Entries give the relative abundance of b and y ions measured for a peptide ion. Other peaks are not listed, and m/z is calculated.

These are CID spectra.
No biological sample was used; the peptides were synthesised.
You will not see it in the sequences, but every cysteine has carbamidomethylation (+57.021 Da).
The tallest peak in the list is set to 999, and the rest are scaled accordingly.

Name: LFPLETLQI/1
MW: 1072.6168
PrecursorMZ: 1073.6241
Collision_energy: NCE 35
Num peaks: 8
474.292 20 y(4)
600.339 90 b(5)
603.335 70 y(5)
701.387 190 b(6)
813.472 999 y(7)
814.471 599 b(7)
942.529 579 b(8)
960.540 40 y(8)

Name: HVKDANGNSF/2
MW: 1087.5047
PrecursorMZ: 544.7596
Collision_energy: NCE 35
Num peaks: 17
166.086 150 y(1)
237.135 150 b(2)
253.118 300 y(2)
276.150 100 b(5)^2
365.230 100 b(3)
418.704 350 b(8)^2
462.220 999 b(9)^2
476.230 100 y(9)^2
480.257 400 b(4)
538.226 350 y(5)
609.263 150 y(6)
665.337 150 b(6)
722.358 150 b(7)
724.290 100 y(7)
836.401 150 b(8)
852.385 250 y(8)
951.453 150 y(9)

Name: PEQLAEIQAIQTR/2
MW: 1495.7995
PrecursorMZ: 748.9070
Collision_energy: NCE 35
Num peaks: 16
227.103 26 b(2)
355.161 128 b(3)
468.245 64 b(4)
539.282 77 b(5)
588.346 179 y(5)
635.859 64 y(11)^2
668.325 999 b(6)
700.381 38 y(12)^2
716.405 320 y(6)
781.409 102 b(7)
829.489 192 y(7)
909.468 115 b(8)
958.532 282 y(8)
1029.569 243 y(9)
1142.653 90 y(10)
1270.711 64 y(11)

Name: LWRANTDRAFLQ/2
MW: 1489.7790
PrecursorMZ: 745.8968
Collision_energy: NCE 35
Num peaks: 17
260.160 50 y(2)
300.171 40 b(2)
456.272 110 b(3)
507.267 210 b(8)^2
527.309 40 b(4)
542.786 60 b(9)^2
596.315 100 y(10)^2
616.320 360 b(10)^2
634.367 969 y(5)
641.352 60 b(5)
672.862 659 b(11)^2
689.355 60 y(11)^2
850.442 70 y(7)
857.426 999 b(7)
964.485 110 y(8)
1013.528 20 b(8)
1035.522 330 y(9)

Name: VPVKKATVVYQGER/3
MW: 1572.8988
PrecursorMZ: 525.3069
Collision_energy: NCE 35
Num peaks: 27
175.119 35 y(1)
197.128 88 b(2)
296.197 18 b(3)
304.162 18 y(2)
326.656 123 y(5)^2
361.183 351 y(3)
362.739 368 b(7)^2
376.190 53 y(6)^2
412.274 806 b(8)^2
461.808 456 b(9)^2
489.242 438 y(4)
543.340 175 b(10)^2
552.387 18 b(5)
575.814 88 y(10)^2
607.369 123 b(11)^2
623.424 35 b(6)
639.862 105 y(11)^2
652.305 999 y(5)
689.396 281 y(12)^2
700.401 53 b(13)^2
724.472 88 b(7)
737.922 561 y(13)^2
751.373 368 y(6)
823.540 175 b(8)
850.442 35 y(7)
922.608 70 b(9)
1022.527 18 y(9)

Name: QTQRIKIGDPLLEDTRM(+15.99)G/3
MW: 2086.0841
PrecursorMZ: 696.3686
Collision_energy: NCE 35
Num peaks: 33
379.176 20 y(3)
434.772 100 b(7)^2
463.283 40 b(8)^2
475.734 10 y(8)^2
480.223 490 y(4)
514.273 30 b(4)
520.796 679 b(9)^2
524.261 360 y(9)^2
569.322 40 b(10)^2
595.250 140 y(5)
610.285 200 y(11)^2
625.864 80 b(11)^2
627.357 140 b(5)
666.827 50 y(12)^2
682.406 60 b(12)^2
724.293 300 y(6)
730.874 20 y(13)^2
746.928 40 b(13)^2
755.452 100 b(6)
787.416 10 y(14)^2
804.441 789 b(14)^2
837.377 370 y(7)
868.536 30 b(7)
925.558 30 b(8)
929.496 20 y(16)^2
933.016 20 b(16)^2
950.461 70 y(8)
980.020 30 y(17)^2
1006.533 20 b(17)^2
1040.585 450 b(9)
1047.514 999 y(9)
1162.541 20 y(10)
1219.562 60 y(11)

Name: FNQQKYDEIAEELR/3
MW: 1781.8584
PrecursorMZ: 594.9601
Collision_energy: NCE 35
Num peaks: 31
262.119 50 b(2)
288.203 100 y(2)
309.166 40 y(5)^2
365.708 70 y(6)^2
390.177 30 b(3)
417.246 140 y(3)
430.230 20 y(7)^2
462.714 130 b(7)^2
518.236 160 b(4)
527.235 410 b(8)^2
546.288 569 y(4)
569.275 180 y(9)^2
583.777 370 b(9)^2
617.325 999 y(5)
619.296 230 b(10)^2
633.322 30 y(10)^2
646.331 40 b(5)
683.817 80 b(11)^2
697.352 110 y(11)^2
730.409 160 y(6)
748.339 110 b(12)^2
761.381 220 y(12)^2
804.881 40 b(13)^2
809.394 30 b(6)
818.402 70 y(13)^2
859.452 70 y(7)
924.421 40 b(7)
974.479 20 y(8)
1053.464 170 b(8)
1137.542 20 y(9)
1166.548 30 b(9)

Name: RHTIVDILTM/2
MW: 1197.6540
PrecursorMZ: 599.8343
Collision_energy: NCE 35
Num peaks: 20
251.106 321 y(2)
294.167 54 b(2)
304.187 36 b(5)^2
361.701 143 b(6)^2
364.190 107 y(3)
395.215 36 b(3)
418.243 339 b(7)^2
474.785 535 b(8)^2
477.274 107 y(4)
508.299 125 b(4)
521.784 107 y(9)^2
525.309 999 b(9)^2
592.301 54 y(5)
607.367 107 b(5)
691.370 36 y(6)
722.394 161 b(6)
835.478 321 b(7)
905.501 18 y(8)
948.562 624 b(8)
1049.610 54 b(9)